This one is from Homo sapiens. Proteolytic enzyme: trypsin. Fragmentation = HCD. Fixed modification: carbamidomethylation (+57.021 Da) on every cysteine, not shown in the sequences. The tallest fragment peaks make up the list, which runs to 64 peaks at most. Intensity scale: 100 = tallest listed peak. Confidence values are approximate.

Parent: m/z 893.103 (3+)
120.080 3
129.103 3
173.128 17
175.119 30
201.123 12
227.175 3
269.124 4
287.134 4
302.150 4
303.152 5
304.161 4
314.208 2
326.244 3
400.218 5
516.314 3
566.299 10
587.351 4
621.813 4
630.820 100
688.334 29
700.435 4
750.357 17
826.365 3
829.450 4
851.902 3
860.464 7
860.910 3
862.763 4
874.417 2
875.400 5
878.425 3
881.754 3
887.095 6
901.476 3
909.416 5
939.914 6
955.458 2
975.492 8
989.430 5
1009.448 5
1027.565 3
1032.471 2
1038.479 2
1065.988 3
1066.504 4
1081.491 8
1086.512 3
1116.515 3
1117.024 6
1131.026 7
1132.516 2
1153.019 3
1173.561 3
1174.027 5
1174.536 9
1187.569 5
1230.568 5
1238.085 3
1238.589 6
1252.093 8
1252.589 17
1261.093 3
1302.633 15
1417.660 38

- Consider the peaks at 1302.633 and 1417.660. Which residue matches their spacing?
  Gap: 115.027 | Match: aspartate (D) | Residue mass: 115.027

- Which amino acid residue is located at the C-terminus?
  Arginine [R].

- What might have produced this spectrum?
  {"SLLDTLREVCDDERDCIAVLER": "almost certain"}

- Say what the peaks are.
  a2+	173.128
y1+	175.119
b2+	201.123
int(LL)	227.175
y2-NH3+	287.134
y2+	304.161
b3+	314.208
y3-NH3+	400.218
y4+	516.314
y9++	566.299
y5+	587.351
y10-H2O++	621.813
y10++	630.820
y11++	688.334
y6+	700.435
b14++	851.902
y7+	860.464
y14++	875.400
prec-H2O+++	887.095
b15++	909.416
y15++	939.914
y8+	975.492
b16++	989.430
y16-NH3++	1009.448
b9+	1027.565
y17-NH3++	1065.988
b18++	1081.491
y18-NH3++	1116.515
y18-NH3++ isotope	1117.024
b19++	1131.026
y19-NH3++	1174.027
y19-NH3++ isotope	1174.536
b20++	1187.569
y20-NH3++	1230.568
b21++	1252.093
b21++ isotope	1252.589
b11+	1302.633
b12+	1417.660

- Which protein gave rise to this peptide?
  Serine/threonine-protein phosphatase 4 regulatory subunit 1 (PPP4R1, Q8TF05), residues 69 to 90.

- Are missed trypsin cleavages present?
  2 missed: after R7 and R14.

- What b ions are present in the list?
  b2, b3, b9, b11, b12, b14, b15, b16, b18, b19, b20 and b21.